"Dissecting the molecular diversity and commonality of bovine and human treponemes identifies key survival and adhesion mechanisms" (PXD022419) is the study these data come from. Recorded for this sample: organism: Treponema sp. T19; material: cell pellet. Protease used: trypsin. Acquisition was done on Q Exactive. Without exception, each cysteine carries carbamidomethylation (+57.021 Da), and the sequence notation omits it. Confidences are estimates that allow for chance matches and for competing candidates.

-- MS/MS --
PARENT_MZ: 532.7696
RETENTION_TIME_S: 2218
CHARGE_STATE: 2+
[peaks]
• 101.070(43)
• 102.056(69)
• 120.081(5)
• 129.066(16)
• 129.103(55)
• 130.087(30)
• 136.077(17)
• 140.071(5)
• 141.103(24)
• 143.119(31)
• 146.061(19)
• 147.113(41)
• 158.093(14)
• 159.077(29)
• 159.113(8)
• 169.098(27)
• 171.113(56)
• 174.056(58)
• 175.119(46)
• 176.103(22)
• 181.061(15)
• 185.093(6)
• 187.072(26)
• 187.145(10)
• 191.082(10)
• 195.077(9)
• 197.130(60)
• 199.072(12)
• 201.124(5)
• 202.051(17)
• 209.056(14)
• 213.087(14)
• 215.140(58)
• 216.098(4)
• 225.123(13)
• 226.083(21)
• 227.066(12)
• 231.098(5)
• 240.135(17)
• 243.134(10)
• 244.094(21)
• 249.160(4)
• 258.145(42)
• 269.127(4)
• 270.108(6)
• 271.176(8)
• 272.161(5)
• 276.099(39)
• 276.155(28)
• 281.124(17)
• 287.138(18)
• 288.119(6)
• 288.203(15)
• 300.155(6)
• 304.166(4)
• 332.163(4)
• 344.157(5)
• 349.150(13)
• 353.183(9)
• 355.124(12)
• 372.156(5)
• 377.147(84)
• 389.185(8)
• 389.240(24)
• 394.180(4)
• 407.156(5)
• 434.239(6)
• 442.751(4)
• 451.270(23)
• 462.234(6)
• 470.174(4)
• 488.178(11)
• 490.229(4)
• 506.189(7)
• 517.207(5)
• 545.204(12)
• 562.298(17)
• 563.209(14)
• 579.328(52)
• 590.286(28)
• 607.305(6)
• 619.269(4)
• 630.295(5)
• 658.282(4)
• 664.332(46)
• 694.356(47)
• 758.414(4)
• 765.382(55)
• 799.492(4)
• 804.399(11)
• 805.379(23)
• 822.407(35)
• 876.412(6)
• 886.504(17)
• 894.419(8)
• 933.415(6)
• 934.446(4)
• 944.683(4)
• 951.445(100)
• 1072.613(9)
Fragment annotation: 102.056 immonium E, 129.103 y1-H2O, 130.087 y1-NH3, 143.119 a2, 147.113 y1, 171.113 b2, 258.145 y2-H2O, 276.155 y2, 389.185 b4, 389.240 y3, 658.282 b7-H2O, 876.412 y8-H2O, 894.419 y8, 951.445 y9
Putative peptide: LGMSSEALEK
Est. probability: 0.90
PTMs: none | Formula: C44H77N11O17S | Precursor error: +2.5 ppm | Share of listed intensity explained: 26% | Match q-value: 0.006 | Precursor neutral mass: 1063.525 Da | Order not fixed by the main ion series: M3-S4, S5-A7
Probable co-eluting peptide: ELQDQYLR/2 at m/z 532.77, with 175.119 y1, 243.134 b2, 288.203 y2, 451.270 y3, 579.328 y4, 694.356 y5, 822.407 y6